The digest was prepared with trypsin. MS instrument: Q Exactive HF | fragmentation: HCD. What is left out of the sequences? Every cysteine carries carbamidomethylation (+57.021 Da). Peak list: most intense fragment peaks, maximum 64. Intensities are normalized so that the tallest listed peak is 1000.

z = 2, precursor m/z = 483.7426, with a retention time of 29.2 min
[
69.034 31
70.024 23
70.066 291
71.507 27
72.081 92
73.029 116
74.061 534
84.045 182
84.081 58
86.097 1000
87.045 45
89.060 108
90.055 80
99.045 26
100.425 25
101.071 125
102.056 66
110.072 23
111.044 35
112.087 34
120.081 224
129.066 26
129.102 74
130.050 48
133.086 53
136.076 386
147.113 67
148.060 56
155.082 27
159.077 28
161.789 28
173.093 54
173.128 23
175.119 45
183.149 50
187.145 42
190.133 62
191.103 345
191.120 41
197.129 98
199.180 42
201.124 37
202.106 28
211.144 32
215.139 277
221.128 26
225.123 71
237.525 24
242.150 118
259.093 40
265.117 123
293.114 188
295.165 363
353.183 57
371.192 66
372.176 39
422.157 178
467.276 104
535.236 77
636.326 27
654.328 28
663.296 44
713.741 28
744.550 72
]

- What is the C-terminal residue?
  A, alanine.

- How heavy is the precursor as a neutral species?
  965.471 Da, calculated as (m/z − 1.00728) × 2.

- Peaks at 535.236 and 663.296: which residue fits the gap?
  The gap amounts to 128.060; the matching residue is glutamine (Q) at residue mass 128.059.

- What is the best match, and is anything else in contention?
    YEELQITA, 0.98

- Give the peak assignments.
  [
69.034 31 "?"
70.024 23 "?"
70.066 291 "?"
71.507 27 "?"
72.081 92 "?"
73.029 116 "?"
74.061 534 "T immonium"
84.045 182 "E-H2O immonium"
84.081 58 "?"
86.097 1000 "L/I immonium"
87.045 45 "?"
89.060 108 "?"
90.055 80 "y1+"
99.045 26 "?"
100.425 25 "?"
101.071 125 "Q immonium"
102.056 66 "E immonium"
110.072 23 "?"
111.044 35 "?"
112.087 34 "?"
120.081 224 "?"
129.066 26 "?"
129.102 74 "?"
130.050 48 "?"
133.086 53 "?"
136.076 386 "Y immonium"
147.113 67 "?"
148.060 56 "?"
155.082 27 "?"
159.077 28 "?"
161.789 28 "?"
173.093 54 "y2-H2O+"
173.128 23 "?"
175.119 45 "?"
183.149 50 "?"
187.145 42 "?"
190.133 62 "?"
191.103 345 "y2+"
191.120 41 "?"
197.129 98 "?"
199.180 42 "?"
201.124 37 "?"
202.106 28 "?"
211.144 32 "?"
215.139 277 "?"
221.128 26 "?"
225.123 71 "?"
237.525 24 "?"
242.150 118 "?"
259.093 40 "?"
265.117 123 "a2+"
293.114 188 "b2+"
295.165 363 "?"
353.183 57 "internal ELQ-H2O"
371.192 66 "internal ELQ"
372.176 39 "internal EEL"
422.157 178 "b3+"
467.276 104 "?"
535.236 77 "b4+"
636.326 27 "?"
654.328 28 "?"
663.296 44 "b5+"
713.741 28 "?"
744.550 72 "?"
]

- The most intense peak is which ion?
  m/z 86.097 represents L/I immonium, namely the immonium ion of leucine or isoleucine.

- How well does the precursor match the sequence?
  A theoretical m/z of 483.7426 puts the error at +0.1 ppm.

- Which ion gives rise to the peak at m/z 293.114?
  m/z 293.114, ion b2+, the first 2 residues (YE), charge 1+.